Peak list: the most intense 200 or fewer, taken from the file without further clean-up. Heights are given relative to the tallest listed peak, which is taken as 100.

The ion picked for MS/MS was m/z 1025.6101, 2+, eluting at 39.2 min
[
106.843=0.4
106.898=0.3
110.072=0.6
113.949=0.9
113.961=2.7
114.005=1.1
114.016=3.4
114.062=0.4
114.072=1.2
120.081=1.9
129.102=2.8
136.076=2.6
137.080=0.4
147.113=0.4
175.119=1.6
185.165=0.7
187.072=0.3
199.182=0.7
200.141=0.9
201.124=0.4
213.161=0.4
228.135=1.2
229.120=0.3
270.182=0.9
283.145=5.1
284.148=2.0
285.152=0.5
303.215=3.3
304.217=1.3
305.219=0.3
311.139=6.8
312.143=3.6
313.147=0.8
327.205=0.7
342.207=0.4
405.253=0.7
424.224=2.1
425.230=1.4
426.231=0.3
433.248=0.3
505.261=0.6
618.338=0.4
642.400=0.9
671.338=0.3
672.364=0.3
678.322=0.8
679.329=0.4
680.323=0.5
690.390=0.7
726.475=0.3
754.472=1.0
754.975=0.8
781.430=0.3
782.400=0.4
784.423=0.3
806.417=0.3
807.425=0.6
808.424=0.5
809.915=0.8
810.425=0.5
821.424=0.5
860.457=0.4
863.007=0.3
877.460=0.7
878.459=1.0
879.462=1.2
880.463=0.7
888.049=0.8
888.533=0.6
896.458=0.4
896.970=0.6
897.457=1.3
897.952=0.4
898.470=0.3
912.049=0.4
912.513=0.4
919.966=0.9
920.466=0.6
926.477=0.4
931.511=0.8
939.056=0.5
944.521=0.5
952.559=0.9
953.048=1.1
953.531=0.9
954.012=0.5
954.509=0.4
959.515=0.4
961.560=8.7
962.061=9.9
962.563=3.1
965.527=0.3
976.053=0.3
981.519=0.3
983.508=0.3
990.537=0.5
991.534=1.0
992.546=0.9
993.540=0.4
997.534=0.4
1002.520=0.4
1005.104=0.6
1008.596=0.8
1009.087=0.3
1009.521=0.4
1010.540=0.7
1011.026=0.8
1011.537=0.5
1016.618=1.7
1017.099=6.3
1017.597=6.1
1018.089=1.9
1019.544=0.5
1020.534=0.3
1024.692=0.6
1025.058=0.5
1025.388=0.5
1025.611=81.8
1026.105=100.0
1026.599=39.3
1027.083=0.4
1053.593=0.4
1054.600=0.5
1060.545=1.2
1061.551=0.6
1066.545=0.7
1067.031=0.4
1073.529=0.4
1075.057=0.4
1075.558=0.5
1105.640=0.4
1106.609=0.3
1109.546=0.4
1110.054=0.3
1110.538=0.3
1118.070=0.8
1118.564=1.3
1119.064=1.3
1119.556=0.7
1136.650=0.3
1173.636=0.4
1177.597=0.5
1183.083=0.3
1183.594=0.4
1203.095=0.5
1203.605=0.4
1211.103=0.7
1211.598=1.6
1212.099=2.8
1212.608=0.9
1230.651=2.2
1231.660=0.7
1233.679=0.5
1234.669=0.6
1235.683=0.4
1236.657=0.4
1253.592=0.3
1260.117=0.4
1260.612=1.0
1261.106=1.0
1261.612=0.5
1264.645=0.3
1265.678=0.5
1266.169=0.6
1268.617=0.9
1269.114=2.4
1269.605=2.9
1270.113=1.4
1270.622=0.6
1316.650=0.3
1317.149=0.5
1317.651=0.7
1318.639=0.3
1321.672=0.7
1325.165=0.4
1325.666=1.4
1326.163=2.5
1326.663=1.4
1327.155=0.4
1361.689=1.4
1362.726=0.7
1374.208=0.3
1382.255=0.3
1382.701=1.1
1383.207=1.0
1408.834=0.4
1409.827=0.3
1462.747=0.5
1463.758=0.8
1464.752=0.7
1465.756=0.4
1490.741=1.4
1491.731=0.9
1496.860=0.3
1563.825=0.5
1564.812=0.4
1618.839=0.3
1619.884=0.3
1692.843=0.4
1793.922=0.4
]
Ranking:
1. NLVSEQLIEILRPIREK - 0.90
Modified residues: none | Theoretical neutral mass: 2049.1946 Da | Mass error: +5.4 ppm | Share of listed intensity explained: 60% | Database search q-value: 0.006 | Protein match: Tyrosine--tRNA ligase (tyrS, Q6M0K7) | Position in protein: 300-316 | Species: Methanococcus maripaludis
Matched peaks: 129.102 (y1-H2O), 147.113 (y1), 200.141 (a2), 228.135 (b2), 327.205 (b3), 642.400 (y5), 671.338 (b6), 754.472 (y12^2+), 754.975 (y12^2+ isotope), 784.423 (b7), 888.049 (b15^2+), 912.049 (y15^2+), 952.559 (b16^2+), 1009.521 (b9-NH3), 1016.618 (precursor-H2O^2+), 1017.099 (precursor-NH3^2+), 1017.597 (precursor-NH3^2+ isotope), 1025.611 (precursor^2+), 1026.105 (precursor^2+ isotope), 1026.599 (precursor^2+ 2nd isotope), 1408.834 (b12), 1409.827 (b12 isotope)
Likely co-fragmented peptide: VIGYKEMGLEAELIQMAR (2+, m/z 1026.04): 175.119 (y1), 213.161 (b2), 270.182 (b3), 433.248 (b4), 505.261 (y4), 690.390 (b6), 821.424 (b7), 931.511 (y8), 991.534 (b9), 1173.636 (y10), 1490.741 (y13), 1618.839 (y14)

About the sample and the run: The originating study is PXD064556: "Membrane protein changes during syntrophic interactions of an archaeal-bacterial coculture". Species listed for the study: Nitratidesulfovibrio vulgaris str. Hildenborough and Methanococcus maripaludis S2. Recorded for this sample: treatment: monoculture; material: whole cells; medium: CCMA medium, anaerobic, 37 °C; time: stationary phase. Proteolytic enzyme: trypsin. Mass spectrometer: Orbitrap Exploris 480. Fragmentation method: HCD.